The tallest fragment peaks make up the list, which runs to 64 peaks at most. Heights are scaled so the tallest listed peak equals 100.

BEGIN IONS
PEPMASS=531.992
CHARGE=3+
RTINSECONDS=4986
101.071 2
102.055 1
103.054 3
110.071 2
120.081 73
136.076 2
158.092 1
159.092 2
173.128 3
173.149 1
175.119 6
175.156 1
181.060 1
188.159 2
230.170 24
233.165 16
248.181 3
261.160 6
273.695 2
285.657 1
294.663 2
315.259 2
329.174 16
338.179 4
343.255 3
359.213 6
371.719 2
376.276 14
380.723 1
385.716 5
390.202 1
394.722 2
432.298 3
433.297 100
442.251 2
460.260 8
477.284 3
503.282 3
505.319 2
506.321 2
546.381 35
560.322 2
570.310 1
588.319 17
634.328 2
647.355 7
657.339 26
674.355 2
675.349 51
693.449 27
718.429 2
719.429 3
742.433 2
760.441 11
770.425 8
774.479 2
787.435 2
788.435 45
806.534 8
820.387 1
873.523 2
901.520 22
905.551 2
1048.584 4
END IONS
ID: [+229.1629]-ETQSIIFLGK[+229.1629] - 99%
PTMs: a TMT 6/10/11-plex tag on the N-terminus and a TMT 6/10/11-plex tag on K10; Formula: C68[13C]8H126N14[15N]2O20; Theoretical neutral mass: 1592.9543 Da; Matched intensity: 84%; Bonds covered: 9 of 9; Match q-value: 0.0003; Observed mass: 1592.954 Da
Peak identities:
  376.276 y1
  433.297 y2
  546.381 y3
  273.695 y3++
  693.449 y4
  806.534 y5
  359.213 b1
  460.260 b2
  588.319 b3
  675.349 b4
  788.435 b5
  901.520 b6
  1048.584 b7
  442.251 b2-H2O
  570.310 b3-H2O
  657.339 b4-H2O
  770.425 b5-H2O
  560.322 a3
  647.355 a4
  760.441 a5
  873.523 a6
  233.165 IF-CO internal
  261.160 IF internal
  101.071 Imm-Q
  102.055 Imm-E
  120.081 Imm-F
  230.170 intact tag

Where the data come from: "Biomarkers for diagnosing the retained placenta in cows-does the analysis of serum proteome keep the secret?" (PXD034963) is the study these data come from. Sample organism: Bos taurus. Sample details: material: serum; time: 12-24 h after calving; mixed groups: retained placenta and physiologic puerperium samples plus pooled internal standard. Protease: trypsin. Tandem mass spectra were obtained on Q Exactive.